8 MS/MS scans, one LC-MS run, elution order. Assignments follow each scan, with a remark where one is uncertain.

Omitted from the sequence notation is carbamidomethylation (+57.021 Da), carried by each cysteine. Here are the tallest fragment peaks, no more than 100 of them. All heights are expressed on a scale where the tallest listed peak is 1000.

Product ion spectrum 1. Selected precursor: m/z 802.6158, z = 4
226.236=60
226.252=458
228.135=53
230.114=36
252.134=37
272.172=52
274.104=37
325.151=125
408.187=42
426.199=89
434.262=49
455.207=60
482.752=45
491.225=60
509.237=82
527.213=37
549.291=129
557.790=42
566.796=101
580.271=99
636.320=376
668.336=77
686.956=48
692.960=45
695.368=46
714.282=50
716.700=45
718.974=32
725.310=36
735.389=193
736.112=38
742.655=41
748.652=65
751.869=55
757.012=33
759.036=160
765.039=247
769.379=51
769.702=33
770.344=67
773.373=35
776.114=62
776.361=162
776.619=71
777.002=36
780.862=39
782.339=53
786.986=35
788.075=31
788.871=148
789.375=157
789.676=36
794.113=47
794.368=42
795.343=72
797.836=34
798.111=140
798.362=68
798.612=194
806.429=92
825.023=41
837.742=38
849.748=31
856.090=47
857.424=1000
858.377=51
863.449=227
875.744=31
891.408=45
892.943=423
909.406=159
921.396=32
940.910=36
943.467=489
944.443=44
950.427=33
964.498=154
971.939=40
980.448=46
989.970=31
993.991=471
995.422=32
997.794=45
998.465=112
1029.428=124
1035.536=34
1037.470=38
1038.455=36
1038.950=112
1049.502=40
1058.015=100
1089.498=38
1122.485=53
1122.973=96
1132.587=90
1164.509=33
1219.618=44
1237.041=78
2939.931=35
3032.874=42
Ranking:
#1 TDGSTT[Phospho]PAYAHGQHHSIFSPATGAVSDSSLK | 35%
#2 TDGS[Phospho]TTPAYAHGQHHSIFSPATGAVSDSSLK | 20%
#3 TDGSTTPAY[Phospho]AHGQHHSIFSPATGAVSDSSLK | 15%
#4 TDGST[Phospho]TPAYAHGQHHSIFSPATGAVSDSSLK | 10%
#5 anything else | 20%
Same sequence; the site is what is uncertain.
Precursor neutral mass: 3206.434 Da
Matched peaks for the first candidate: internal GAV 228.135; internal ATG 230.114; b3 274.104; y4 434.262; y10++ 482.752; y5 549.291; y12-H2O++ 557.790; y12++ 566.796; y6 636.320; y7 735.389; b21+++ 748.652; b22+++ 782.339; precursor-H2O++++ 798.111; precursor-NH3++++ 798.362; precursor-NH3++++ M+1 798.612; y8 806.429; b24+++ 825.023; y9 863.449; b17++ 921.396; y10 964.498; y29+++ 997.794; b19-H2O++ 1029.428; y11 1035.536; b21++ 1122.485; y12 1132.587; y13 1219.618; b24++ 1237.041

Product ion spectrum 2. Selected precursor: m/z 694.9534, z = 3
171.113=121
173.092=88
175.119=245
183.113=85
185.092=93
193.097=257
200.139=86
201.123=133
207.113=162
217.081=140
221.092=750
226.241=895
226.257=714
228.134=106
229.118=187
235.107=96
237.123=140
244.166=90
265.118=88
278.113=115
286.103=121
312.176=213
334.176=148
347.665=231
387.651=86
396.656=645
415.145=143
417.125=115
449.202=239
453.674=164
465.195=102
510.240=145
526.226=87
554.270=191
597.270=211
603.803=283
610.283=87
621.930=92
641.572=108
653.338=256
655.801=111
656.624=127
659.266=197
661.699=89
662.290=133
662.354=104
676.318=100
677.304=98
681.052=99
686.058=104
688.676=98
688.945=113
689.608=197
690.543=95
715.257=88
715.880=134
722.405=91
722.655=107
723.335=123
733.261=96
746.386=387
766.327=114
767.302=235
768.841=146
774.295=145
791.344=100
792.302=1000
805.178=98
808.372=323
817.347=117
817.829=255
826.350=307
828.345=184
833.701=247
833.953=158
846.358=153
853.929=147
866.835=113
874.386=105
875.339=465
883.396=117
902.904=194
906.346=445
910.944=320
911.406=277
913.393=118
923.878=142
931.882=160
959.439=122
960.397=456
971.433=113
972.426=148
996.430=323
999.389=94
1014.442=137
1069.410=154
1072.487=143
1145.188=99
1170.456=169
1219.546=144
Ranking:
#1 YGLDTSEFTYNPSES[Phospho]HR | 85%
#2 YGLDTSEFTYNPS[Phospho]ESHR | 15%
Same sequence; the site is what is uncertain.
Modifications: phosphorylation on S15; Elemental formula: C87H124N23O35P; Calculated mass: 2081.8368 Da; Precursor mass error: +0.8 ppm; Intensity explained: 56%; Precursor neutral mass: 2081.838 Da; Residues the ladder does not order: S6-E7, P12-S15
Matched peaks for the first candidate: internal GL 171.113; y1 175.119; internal PS 185.092; a2 193.097; internal LD-CO 201.123; internal DT 217.081; b2 221.092; internal LD 229.118; internal TY-CO 237.123; internal TY 265.118; internal YN 278.113; y2 312.176; b3 334.176; y6-H3PO4++ 347.665; y6-H2O++ 387.651; y6++ 396.656; b4 449.202; y7++ 453.674; internal TSEF 465.195; y4-H3PO4 510.240; internal FTYN 526.226; y5-H3PO4 597.270; y10-H3PO4++ 610.283; y10++ 659.266; precursor-H3PO4+++ 662.290; precursor-H2O+++ 688.945; b7 766.327; y12++ 767.302; y13-H3PO4++ 768.841; y6-H2O 774.295; y6 792.302; y7-H3PO4 808.372; y13++ 817.829; y14-H3PO4++ 826.350; y14-NH3++ 866.835; y14++ 875.339; y7 906.346; y16-H3PO4++ 911.406; b8 913.393; y15++ 931.882; y16++ 960.397; y8-H3PO4 971.433; b9-H2O 996.430; b9 1014.442; y8 1069.410; y9-H3PO4 1072.487; y9 1170.456; y10-H3PO4 1219.546

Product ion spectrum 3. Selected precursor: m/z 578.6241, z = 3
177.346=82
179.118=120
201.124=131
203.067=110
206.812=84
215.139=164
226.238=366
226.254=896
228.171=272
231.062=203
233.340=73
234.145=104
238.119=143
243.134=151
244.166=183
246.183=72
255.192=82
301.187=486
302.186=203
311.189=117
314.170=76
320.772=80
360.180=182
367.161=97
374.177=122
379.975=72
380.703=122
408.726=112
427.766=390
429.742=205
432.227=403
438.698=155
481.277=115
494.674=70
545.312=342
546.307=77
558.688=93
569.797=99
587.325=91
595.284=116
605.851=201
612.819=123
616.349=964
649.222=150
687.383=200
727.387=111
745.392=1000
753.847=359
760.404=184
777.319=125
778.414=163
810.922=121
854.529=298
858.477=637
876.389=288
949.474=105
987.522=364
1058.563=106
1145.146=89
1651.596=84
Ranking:
#1 VKPSS[Phospho]PAELEALMGPK | 95%
Modifications: phosphorylation on S5; Elemental formula: C73H125N18O26PS; Calculated mass: 1732.8471 Da; Precursor mass error: +2.0 ppm; Intensity explained: 56%; Precursor neutral mass: 1732.850 Da; Residues the ladder does not order: V1-K2, P3-P6, P15-K16
Matched peaks: internal EL-CO 215.139; b2 228.171; internal EL 243.134; y2 244.166; y3 301.187; internal AEL 314.170; b7++ 374.177; y8++ 429.742; y4 432.227; b8++ 438.698; b5-H3PO4 481.277; y5 545.312; y11-NH3++ 569.797; b11++ 595.284; y12-H3PO4++ 612.819; y6 616.349; internal PSS[Phospho]PAE 649.222; y7-H2O 727.387; y7 745.392; y14++ 753.847; b8-H3PO4 778.414; y8 858.477; b8 876.389; y9 987.522; y10 1058.563

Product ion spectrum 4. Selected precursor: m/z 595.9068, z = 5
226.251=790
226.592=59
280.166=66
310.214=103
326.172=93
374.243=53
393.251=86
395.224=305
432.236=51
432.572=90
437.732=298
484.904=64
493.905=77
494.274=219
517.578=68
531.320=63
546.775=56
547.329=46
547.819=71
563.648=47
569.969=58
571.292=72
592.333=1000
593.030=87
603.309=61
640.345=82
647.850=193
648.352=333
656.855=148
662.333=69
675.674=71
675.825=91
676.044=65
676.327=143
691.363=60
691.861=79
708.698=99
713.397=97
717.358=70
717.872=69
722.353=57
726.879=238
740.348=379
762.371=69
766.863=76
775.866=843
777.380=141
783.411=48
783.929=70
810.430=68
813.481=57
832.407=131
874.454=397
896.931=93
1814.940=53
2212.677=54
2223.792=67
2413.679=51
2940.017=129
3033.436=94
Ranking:
#1 LSSKLSGYHT[Phospho]PVEAIEPVIPHHELGGK | 30%
#2 LSSKLS[Phospho]GYHTPVEAIEPVIPHHELGGK | 20%
#3 LS[Phospho]SKLSGYHTPVEAIEPVIPHHELGGK | 20%
#4 LSS[Phospho]KLSGYHTPVEAIEPVIPHHELGGK | 15%
Same sequence; the site is what is uncertain.
Precursor neutral mass: 2974.498 Da
Matched peaks for the first candidate: internal PVI 310.214; internal PVE 326.172; y4 374.243; y11+++ 395.224; y8++ 437.732; b13+++ 493.905; y9++ 494.274; b14+++ 517.578; y11++ 592.333; y6 640.345; y12-H2O++ 647.850; y12++ 656.855; b12++ 675.825; b12++ M+1 676.327; b13-H3PO4++ 691.363; b13-H3PO4++ M+1 691.861; y13++ 713.397; b14-H3PO4++ 726.879; b13++ 740.348; b14-H2O++ 766.863; b14++ 775.866; b15-H3PO4++ 783.411; b15++ 832.407; y8 874.454; b16++ 896.931

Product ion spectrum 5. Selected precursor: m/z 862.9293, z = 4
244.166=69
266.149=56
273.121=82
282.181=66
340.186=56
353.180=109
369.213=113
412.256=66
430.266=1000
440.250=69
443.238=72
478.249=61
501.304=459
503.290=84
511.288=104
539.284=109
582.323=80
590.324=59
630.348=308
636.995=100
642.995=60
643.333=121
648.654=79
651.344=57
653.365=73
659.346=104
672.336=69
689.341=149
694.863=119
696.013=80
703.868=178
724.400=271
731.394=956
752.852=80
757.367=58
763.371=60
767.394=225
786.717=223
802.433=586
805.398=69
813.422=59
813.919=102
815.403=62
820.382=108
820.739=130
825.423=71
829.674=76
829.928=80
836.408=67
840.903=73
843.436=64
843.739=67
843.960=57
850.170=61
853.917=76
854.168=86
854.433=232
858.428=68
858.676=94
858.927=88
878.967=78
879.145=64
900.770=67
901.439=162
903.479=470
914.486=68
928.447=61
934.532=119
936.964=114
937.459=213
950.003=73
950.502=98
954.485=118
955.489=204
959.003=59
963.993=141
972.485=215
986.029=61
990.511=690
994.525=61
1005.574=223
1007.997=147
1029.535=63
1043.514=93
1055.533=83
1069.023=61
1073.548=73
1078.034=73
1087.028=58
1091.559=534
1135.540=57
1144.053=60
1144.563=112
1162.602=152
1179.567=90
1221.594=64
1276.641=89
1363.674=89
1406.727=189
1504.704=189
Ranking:
#1 GKPLEQAPLASSS[Phospho]SAPSLAAAASNATSTATEAPSVK | 55%
#2 GKPLEQAPLASSSS[Phospho]APSLAAAASNATSTATEAPSVK | 15%
#3 GKPLEQAPLAS[Phospho]SSSAPSLAAAASNATSTATEAPSVK | 15%
#4 GKPLEQAPLASS[Phospho]SSAPSLAAAASNATSTATEAPSVK | 10%
Same sequence; the site is what is uncertain.
Precursor neutral mass: 3447.688 Da
Matched peaks for the first candidate: b3-NH3 266.149; internal ASN 273.121; internal APL 282.181; internal PLE 340.186; internal PLAS 369.213; y4-H2O 412.256; y4 430.266; internal PSLAA 440.250; y9-H2O++ 443.238; y5 501.304; b10++ 503.290; internal PSLAAA 511.288; internal PLEQA 539.284; b12++ 590.324; y6 630.348; b6 653.365; b15-H3PO4++ 703.868; b7 724.400; y7 731.394; b15++ 752.852; y8 802.433; y18-H2O++ 815.403; precursor-H2O++++ 858.428; precursor-NH3++++ 858.676; precursor-NH3++++ M+1 858.927; b18++ 901.439; y9 903.479; b19-NH3++ 928.447; b9 934.532; b19++ 936.964; b19++ M+1 937.459; b21-H3PO4++ 959.003; y21-H2O++ 963.993; b20++ 972.485; y10 990.511; b22-H3PO4++ 994.525; b10 1005.574; b21++ 1007.997; b22++ 1043.514; y11-H2O 1073.548; b23-H2O++ 1078.034; b23++ 1087.028; y11 1091.559; y24++ 1135.540; b24++ 1144.053; b24++ M+1 1144.563; y12 1162.602; b25++ 1179.567; b26-NH3++ 1221.594; y13 1276.641; y14 1363.674; b15-H3PO4 1406.727; b15 1504.704

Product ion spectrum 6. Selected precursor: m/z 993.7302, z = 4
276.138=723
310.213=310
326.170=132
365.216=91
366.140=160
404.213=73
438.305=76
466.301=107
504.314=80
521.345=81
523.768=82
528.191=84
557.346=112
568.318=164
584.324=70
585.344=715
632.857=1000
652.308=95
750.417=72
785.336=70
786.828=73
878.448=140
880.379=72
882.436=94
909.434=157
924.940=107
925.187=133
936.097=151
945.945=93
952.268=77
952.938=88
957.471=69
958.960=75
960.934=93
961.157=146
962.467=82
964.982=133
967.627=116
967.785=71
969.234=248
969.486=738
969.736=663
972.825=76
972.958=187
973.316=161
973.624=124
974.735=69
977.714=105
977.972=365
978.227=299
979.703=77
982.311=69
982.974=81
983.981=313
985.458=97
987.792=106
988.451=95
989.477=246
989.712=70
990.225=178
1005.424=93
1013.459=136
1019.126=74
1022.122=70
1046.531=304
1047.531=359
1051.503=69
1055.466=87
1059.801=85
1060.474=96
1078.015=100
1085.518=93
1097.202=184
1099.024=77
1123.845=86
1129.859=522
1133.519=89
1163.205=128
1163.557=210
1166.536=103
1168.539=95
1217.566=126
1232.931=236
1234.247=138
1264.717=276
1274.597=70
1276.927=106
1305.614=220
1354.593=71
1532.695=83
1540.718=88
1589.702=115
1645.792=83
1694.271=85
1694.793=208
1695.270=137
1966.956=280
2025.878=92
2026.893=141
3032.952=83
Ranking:
#1 M[Oxidation]KPLVPIDYSTEEQEAVAHGGS[Phospho]GNTPPHLALAAEFAK | 55%
#2 M[Oxidation]KPLVPIDYSTEEQEAVAHGGSGNT[Phospho]PPHLALAAEFAK | 30%
#3 anything else | 15%
Same sequence; the site is what is uncertain.
Precursor neutral mass: 3970.892 Da
Matched peaks for the first candidate: b2 276.138; internal PLV 310.213; internal PID 326.170; y3 365.216; internal KPLV 438.305; b5-CH4SO 521.345; a5 557.346; b5-NH3 568.318; y11++ 584.324; b5 585.344; y12++ 632.857; y19+++ 652.308; y18++ 909.434; y35++++ 924.940; y35++++ M+1 925.187; b17-H2O++ 964.982; precursor-H3PO4++++ 969.234; precursor-H3PO4++++ M+1 969.486; precursor-H3PO4++++ M+2 969.736; y19++ 977.972; precursor-NH3++++ 989.477; b29+++ 1051.503; y30+++ 1059.801; b19++ 1078.015; y32+++ 1129.859; y35+++ 1232.931; y12 1264.717; b25-H3PO4++ 1305.614; b25++ 1354.593; y32++ 1694.271; y33-H3PO4++ 1694.793; b32-H2O++ 1695.270

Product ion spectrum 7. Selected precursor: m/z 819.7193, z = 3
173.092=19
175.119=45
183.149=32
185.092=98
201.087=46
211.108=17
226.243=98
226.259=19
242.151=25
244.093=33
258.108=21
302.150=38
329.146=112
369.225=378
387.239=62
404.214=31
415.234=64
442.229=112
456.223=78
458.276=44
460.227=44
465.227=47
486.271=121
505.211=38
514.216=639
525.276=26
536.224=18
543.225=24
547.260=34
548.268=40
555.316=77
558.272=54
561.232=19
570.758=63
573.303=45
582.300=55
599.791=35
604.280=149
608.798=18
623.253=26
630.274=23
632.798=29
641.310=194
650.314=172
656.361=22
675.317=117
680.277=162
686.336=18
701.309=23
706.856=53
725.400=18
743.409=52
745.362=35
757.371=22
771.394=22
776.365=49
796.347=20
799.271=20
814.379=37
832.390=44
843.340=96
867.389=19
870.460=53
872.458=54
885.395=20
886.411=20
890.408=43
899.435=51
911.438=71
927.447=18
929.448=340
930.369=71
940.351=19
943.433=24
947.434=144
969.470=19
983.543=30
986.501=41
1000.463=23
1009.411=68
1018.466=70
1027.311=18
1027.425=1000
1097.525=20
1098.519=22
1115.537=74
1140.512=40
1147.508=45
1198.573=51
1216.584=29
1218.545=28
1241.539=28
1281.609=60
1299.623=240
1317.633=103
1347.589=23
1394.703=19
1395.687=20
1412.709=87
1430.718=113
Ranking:
#1 FGPLASGLENETTLPSYGSS[Phospho]PPR | 98%
Modifications: phosphorylation on S20; Elemental formula: C105H162N27O39P; Calculated mass: 2456.1261 Da; Precursor mass error: +4.1 ppm; Intensity explained: 63%; Precursor neutral mass: 2456.136 Da; Residues the ladder does not order: F1-P3, G7-L8
Matched peaks: y1 175.119; internal PS 185.092; internal EN 244.093; b3 302.150; y3 369.225; a4 387.239; b4 415.234; a5 458.276; y9-H3PO4++ 465.227; b5 486.271; y9-H2O++ 505.211; y9++ 514.216; y5-H3PO4 525.276; y4 536.224; y10++ 570.758; b6 573.303; y6-H3PO4 582.300; y5 623.253; y6 680.277; b8-H2O 725.400; b8 743.409; y7-H3PO4 745.362; y8-H3PO4 832.390; y7 843.340; b9 872.458; y9-H3PO4 929.448; y8 930.369; b10-NH3 969.470; b10 986.501; y9-H2O 1009.411; y9 1027.425; b11-H2O 1097.525; b11-NH3 1098.519; b11 1115.537; y10 1140.512; b12-H2O 1198.573; b12 1216.584; b13-H2O 1299.623; b13 1317.633; b14-H2O 1412.709; b14 1430.718

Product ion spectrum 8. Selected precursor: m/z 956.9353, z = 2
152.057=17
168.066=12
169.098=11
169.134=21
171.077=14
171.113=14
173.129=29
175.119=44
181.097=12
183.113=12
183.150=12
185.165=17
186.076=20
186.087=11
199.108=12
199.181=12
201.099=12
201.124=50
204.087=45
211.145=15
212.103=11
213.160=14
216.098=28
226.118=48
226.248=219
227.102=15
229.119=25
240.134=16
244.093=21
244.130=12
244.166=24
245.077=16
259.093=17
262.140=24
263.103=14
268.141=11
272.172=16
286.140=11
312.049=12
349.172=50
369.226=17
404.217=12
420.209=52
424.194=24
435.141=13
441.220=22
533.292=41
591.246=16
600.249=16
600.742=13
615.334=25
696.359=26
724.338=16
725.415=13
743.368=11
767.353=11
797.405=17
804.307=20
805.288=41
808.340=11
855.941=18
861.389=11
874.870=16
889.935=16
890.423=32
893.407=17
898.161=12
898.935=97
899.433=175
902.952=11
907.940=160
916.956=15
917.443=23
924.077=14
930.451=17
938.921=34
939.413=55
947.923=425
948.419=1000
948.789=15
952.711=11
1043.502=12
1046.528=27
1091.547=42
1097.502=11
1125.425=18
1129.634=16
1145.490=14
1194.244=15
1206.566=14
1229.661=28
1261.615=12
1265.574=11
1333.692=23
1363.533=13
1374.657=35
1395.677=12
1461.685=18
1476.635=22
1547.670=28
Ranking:
#1 QRS[Phospho]SPADFFTYLASDK | 65%
#2 QRSS[Phospho]PADFFTYLASDK | 25%
Same sequence; the site is what is uncertain.
Precursor neutral mass: 1911.856 Da
Matched peaks for the first candidate: internal PA 169.098; y2-H2O 244.130; y2 262.140; internal DF 263.103; b2-NH3 268.141; y3 349.172; y4 420.209; b3-NH3 435.141; b4-H3PO4 441.220; y5 533.292; b10-H2O++ 600.249; b10-NH3++ 600.742; y6 696.359; b7-H3PO4 724.338; y7 797.405; b7-H2O 804.307; b7-NH3 805.288; b15-H2O++ 874.870; precursor-H3PO4++ 907.940; precursor-H2O++ 947.923; precursor-NH3++ 948.419; y9 1091.547; y10 1206.566; b11-NH3 1363.533; y12 1374.657; b12-H3PO4 1395.677; y13 1461.685; b12-NH3 1476.635; b13-NH3 1547.670

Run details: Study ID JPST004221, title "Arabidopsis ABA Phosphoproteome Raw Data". Source organism: Arabidopsis thaliana. The study tracks how the Arabidopsis phosphoproteome responds to abscisic acid over time in shoots and roots. Two-week-old wild-type Col-0 seedlings were treated with 50 µM ABA for 0, 15, 30 and 90 min, with three independent biological replicates per condition. Phosphopeptides enriched by HAMMOC (hydroxy acid-modified metal oxide chromatography); label-free quantification by data-dependent acquisition on a Q Exactive. Experimental condition: strain: Col-0; genotype: wild type; material: shoot; treatment: abscisic acid (ABA); dose: 50 µM; time: 90 min; extract: phosphopeptide enrichment (HAMMOC). enzyme=trypsin. MS instrument: Q Exactive | fragmentation: HCD.